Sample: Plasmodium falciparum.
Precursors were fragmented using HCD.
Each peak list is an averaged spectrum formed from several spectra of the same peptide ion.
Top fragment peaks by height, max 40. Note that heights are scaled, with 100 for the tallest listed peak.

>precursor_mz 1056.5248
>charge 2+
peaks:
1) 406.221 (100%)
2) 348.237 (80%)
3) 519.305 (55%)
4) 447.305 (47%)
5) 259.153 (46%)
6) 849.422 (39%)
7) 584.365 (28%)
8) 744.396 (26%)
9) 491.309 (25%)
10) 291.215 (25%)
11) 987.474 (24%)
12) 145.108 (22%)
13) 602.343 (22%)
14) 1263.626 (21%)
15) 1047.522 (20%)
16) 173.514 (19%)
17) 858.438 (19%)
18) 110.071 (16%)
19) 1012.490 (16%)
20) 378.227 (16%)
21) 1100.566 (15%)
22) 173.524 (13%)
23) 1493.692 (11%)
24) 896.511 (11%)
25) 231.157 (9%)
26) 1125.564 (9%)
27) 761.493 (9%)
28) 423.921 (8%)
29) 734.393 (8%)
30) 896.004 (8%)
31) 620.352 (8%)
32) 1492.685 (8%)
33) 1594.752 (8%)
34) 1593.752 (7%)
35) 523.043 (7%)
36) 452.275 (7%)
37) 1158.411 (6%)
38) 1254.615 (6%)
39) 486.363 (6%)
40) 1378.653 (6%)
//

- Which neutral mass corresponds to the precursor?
  2111.035 Da, the result of (m/z minus 1.00728) times 2.

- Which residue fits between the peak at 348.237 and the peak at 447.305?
  For a gap of 99.068, the match is valine (V), with residue mass 99.068.

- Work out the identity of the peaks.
  y1: 291.22
y2: 348.24
y3: 447.31
y4: 584.37
y5: 744.40
y6: 858.44
y7: 987.47
y8: 1100.57
y9: 1263.63
y10: 1378.65
y12: 1593.75
b1: 259.15
b2: 406.22
b3: 519.31
b4: 620.35
b5: 734.39
b6: 849.42
b7: 1012.49
b8: 1125.56
b9: 1254.62
b4-18: 602.34
a1: 231.16
a2: 378.23
a3: 491.31
precursor-18^2: 1047.52
Imm-H: 110.07
whole tag: 145.11
y12 isotope: 1594.75

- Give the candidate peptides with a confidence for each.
  [iTRAQ4plex]-NFITNDYLENC[Carbamidomethyl]HVGK[iTRAQ4plex] (0.99)

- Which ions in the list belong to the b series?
  b1, b2, b3, b4, b5, b6, b7, b8 and b9.

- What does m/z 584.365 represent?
  m/z 584.365 is due to y4, that is, the last 4 residues (HVGK), charge 1+.

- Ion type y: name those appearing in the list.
  y1, y2, y3, y4, y5, y6, y7, y8, y9, y10 and y12.